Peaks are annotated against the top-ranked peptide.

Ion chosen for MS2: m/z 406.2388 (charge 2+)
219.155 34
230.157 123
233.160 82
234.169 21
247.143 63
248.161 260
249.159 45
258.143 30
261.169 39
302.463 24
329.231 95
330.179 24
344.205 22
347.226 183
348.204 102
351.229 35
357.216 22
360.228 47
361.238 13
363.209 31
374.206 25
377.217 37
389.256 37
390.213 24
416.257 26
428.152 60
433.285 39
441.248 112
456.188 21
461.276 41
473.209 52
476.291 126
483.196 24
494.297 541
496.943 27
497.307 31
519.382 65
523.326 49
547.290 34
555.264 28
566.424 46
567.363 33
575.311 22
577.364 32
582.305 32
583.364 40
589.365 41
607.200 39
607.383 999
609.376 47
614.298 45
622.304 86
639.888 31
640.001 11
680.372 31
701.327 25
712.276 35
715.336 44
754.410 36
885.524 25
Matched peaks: 248.161 is y2, 347.226 is y3, 494.297 is y4, 607.383 is y5, 476.291 is y4-H2O, 589.365 is y5-H2O, 247.143 is int FV, 360.228 is int LFV, 461.276 is int LFVT
Best candidate: GFLFVTK, probability 95%
Modifications: none
Molecular formula: C41H62N8O9
Intensity explained: 52%
Cleavages seen: 4 of 6
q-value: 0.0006
Stretches of unproven order: G1-F2, T6-K7

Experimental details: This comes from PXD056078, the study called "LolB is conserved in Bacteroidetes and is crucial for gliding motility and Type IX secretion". Sample species: Flavobacterium johnsoniae. Digestion of the proteins employed trypsin. Instrument used: timsTOF Pro.